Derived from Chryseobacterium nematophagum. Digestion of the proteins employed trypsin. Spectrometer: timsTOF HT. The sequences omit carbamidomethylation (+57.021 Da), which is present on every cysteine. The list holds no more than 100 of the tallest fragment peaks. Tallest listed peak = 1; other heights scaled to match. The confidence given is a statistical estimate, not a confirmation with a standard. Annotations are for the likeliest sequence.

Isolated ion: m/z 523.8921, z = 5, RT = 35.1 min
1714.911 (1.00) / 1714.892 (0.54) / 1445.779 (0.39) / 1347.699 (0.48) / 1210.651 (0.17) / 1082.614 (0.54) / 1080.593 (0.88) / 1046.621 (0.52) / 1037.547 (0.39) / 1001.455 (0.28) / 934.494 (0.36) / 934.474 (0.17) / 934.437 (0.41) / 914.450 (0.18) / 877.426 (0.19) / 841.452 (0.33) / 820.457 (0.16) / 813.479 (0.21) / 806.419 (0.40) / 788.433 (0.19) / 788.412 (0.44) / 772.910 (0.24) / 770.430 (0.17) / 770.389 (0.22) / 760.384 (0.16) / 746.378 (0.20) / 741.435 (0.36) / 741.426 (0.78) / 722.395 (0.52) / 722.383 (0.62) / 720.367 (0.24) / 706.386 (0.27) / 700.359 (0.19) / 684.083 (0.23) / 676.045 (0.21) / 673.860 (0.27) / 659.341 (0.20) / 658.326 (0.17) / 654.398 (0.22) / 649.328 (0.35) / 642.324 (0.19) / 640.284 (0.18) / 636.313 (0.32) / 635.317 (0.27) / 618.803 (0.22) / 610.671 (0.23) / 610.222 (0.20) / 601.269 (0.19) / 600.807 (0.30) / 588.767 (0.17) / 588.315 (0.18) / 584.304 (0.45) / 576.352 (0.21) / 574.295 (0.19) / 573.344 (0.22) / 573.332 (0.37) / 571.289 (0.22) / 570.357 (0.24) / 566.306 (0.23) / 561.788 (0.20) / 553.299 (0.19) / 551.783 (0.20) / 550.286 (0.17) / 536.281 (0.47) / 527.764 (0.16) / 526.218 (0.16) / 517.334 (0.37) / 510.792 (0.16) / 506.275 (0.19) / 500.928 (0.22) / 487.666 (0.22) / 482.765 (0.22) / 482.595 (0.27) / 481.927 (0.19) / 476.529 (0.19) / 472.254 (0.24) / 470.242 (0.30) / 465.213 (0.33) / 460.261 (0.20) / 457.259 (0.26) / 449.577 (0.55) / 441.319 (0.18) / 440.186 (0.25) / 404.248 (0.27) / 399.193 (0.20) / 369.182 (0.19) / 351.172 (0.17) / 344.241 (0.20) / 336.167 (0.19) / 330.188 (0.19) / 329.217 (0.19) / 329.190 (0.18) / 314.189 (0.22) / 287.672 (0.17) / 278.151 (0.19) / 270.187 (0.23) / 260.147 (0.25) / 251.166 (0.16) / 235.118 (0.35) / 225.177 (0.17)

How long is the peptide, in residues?
23 residues.

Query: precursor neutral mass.
2614.424 Da, obtained as 5 × (m/z − 1.00728).

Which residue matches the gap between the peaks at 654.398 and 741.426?
A gap of 87.028 fits serine (S), residue mass 87.032.

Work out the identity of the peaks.
404.248 = y3 +EKK; 517.334 = y4 +I; 654.398 = y5 +H; 741.426 = y6 +S; 1080.593 = y9 +PLE; 673.860 = y11++ +HE; 449.577 = y11+++; 722.383 = y12++ +P; 481.927 = y12+++; 772.910 = y13++ +T; 553.299 = y14+++ +L; 1714.911 = y15 +G; 260.147 = b2 +MK; 573.344 = b5 +ITV; 788.433 = b7 +QS; 700.359 = b19+++; 820.457 = y14-H2O++; 770.430 = b7-H2O; 336.167 = int(TPH); 465.213 = int(TPHE); 574.295 = int(PHEPL)

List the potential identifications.
1. MKITVQSIGLTPHEPLESHIEKK [almost certain, 99%]

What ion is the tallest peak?
The signal at m/z 1714.911 corresponds to y15, namely the last 15 residues (GLTPHEPLESHIEKK), charge 1+.

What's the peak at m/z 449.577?
For m/z 449.577, the assignment is y11+++: the last 11 residues (HEPLESHIEKK), charge 3+.

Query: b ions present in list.
b2, b5, b7 and b19.

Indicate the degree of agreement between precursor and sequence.
Referenced to the computed m/z of 523.8903, the error is +3.4 ppm.